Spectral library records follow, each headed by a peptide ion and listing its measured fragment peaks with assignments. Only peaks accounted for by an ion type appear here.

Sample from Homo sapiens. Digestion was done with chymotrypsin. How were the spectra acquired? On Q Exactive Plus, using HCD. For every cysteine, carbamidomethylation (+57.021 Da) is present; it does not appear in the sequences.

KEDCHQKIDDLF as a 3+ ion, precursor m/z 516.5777
101.07:0.022 Imm-Q
110.07:0.062 Imm-H
120.08:1.000 Imm-F
166.09:0.814 y1
201.12:0.066 ID-28 internal
229.12:0.033 ID internal
240.13:0.061 b2-18
258.14:0.023 b2
279.17:0.029 y2
298.10:0.026 CH internal
344.15:0.039 IDD internal
356.15:0.029 b3-17
373.17:0.070 b3
399.66:0.022 b6^2
455.19:0.027 b7-17^2
463.71:0.059 b7^2
472.24:0.021 KIDD internal
511.25:0.055 b8-18^2
520.25:0.073 b8^2
568.76:0.029 b9-18^2
569.26:0.040 b9-17^2
577.77:0.112 b9^2
626.28:0.071 b10-18^2
626.77:0.130 b10-17^2
635.28:0.352 b10^2
670.26:0.074 b5
682.82:0.028 b11-18^2
683.31:0.043 b11-17^2
691.82:0.122 b11^2
781.30:0.038 b6-17
798.32:0.086 b6
926.42:0.022 b7
Match confidence: 0.99

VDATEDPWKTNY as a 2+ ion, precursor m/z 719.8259
102.06:0.161 Imm-E
136.08:0.829 Imm-Y
159.09:0.146 Imm-W
173.09:0.187 AT internal
182.08:0.399 y1
185.09:0.158 DP-28 internal
187.07:0.126 DA internal
187.11:0.302 a2
203.10:0.143 TE-28 internal
213.09:0.111 DP internal
215.10:1.000 b2
216.10:0.154 TN internal
231.10:0.114 TE internal
245.08:0.116 ED internal
270.11:0.126 DAT-18 internal
279.10:0.137 y2-17
284.14:0.348 PW internal
286.14:0.365 b3
288.12:0.115 DAT internal
296.12:0.119 y2
315.18:0.137 WK internal
346.12:0.155 TED internal
369.18:0.212 b4-18
387.19:0.135 b4
397.17:0.085 y3
412.23:0.427 PWK internal
417.16:0.160 DATE internal
498.22:0.099 b5-18
513.28:0.118 PWKT internal
525.27:0.339 y4
527.26:0.110 DPWK internal
613.25:0.097 b6-18
627.33:0.130 PWKTN internal
631.25:0.119 b6
711.34:0.112 y5
791.38:0.173 y6-17
808.39:0.855 y6
923.42:0.204 y7
1052.46:0.095 y8
1143.53:0.292 b10
1153.52:0.109 y9
Match confidence: 0.99

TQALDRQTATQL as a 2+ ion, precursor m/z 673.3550
101.07:0.223 Imm-Q
212.10:0.095 b2-18
230.11:1.000 b2
242.15:0.339 y2-18
243.13:0.266 y2-17
260.16:0.143 y2
301.15:0.299 b3
361.21:0.097 y3
534.78:0.122 b10-18^2
685.36:0.088 b6
813.43:0.088 b7
914.47:0.197 b8
915.46:0.128 y8-17
932.48:0.164 y8
957.51:0.103 a9
985.51:0.409 b9
1028.53:0.079 y9-17
1045.56:0.152 y9
1058.56:0.100 a10
1068.55:0.151 b10-18
1086.56:0.302 b10
1116.60:0.461 y10
Match confidence: 0.99

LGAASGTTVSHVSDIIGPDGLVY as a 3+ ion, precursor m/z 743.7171
127.09:0.079 GP-28 internal
136.08:0.413 Imm-Y
143.12:0.067 a2
155.08:0.127 GP internal
171.11:0.228 b2
182.08:0.840 y1
201.12:0.057 TV internal
213.09:0.246 PD internal
242.15:0.229 b3
270.11:1.000 GPD internal
281.15:0.625 y2
285.19:0.104 a4
287.13:0.122 GAAS internal
313.19:0.106 b4
327.13:0.708 GPDG internal
383.19:0.209 IGPD internal
400.22:0.074 b5
457.24:0.053 b6
633.31:0.091 b14-18^2
642.31:0.667 b14^2
663.34:0.079 y6
689.85:0.120 b15-18^2
698.86:0.295 b15^2
720.35:0.076 y7
727.37:0.076 y14-18^2
755.40:0.094 b16^2
783.91:0.086 b17^2
909.46:0.113 b20-18^2
918.46:0.213 b20^2
1081.56:0.097 b12
1283.62:0.257 b14
1396.71:0.364 b15
1509.79:0.424 b16
1566.81:0.171 b17
Match confidence: 0.99

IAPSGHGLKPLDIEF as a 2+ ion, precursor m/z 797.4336
102.06:0.170 Imm-E
110.07:0.166 Imm-H
120.08:0.441 Imm-F
157.13:0.496 a2
166.09:0.449 y1
183.15:0.153 PL-28 internal
185.09:0.113 PS internal
185.13:0.430 b2
201.12:0.234 LD-28 internal
211.14:0.133 PL internal
215.14:0.132 IE-28 internal
229.12:0.144 LD internal
243.13:0.238 IE internal
277.12:0.842 y2-18
295.13:0.216 y2
326.17:0.445 PLD internal
379.17:0.164 PSGH internal
439.25:0.184 PLDI internal
549.28:0.380 PSGHGL internal
563.29:0.146 b6
568.30:0.185 PLDIE internal
584.82:0.107 y10^2
593.83:0.289 b12^2
620.32:0.121 b7
696.37:0.325 y13-18^2
705.37:1.000 y13^2
714.89:0.126 b14^2
715.40:0.135 b8-18
733.38:0.454 y6
740.89:0.242 y14^2
861.48:0.301 b9
1031.57:0.239 y9
1168.65:0.102 y10
1186.66:0.166 b12
1409.74:0.279 y13
Match confidence: 0.99

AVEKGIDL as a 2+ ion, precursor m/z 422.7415
132.10:0.234 y1
143.12:1.000 a2
171.11:0.262 b2
229.12:0.053 y2-18
240.13:0.184 EK-18 internal
247.13:0.136 y2
258.14:0.088 EK internal
286.14:0.044 GID internal
297.15:0.025 EKG-18 internal
299.21:0.025 KGI internal
300.15:0.014 b3
315.17:0.047 EKG internal
387.22:0.022 y7^2
400.25:0.053 a4
410.24:0.051 b4-18
414.23:0.069 VEKG internal
417.23:0.015 y4
428.25:0.089 b4
467.26:0.023 b5-18
485.27:0.050 b5
527.32:0.026 y5-18
545.33:0.081 y5
570.36:0.027 a6
598.35:0.042 b6
656.36:0.113 y6-18
674.37:0.344 y6
713.38:0.128 b7
773.44:0.042 y7
Match confidence: 0.99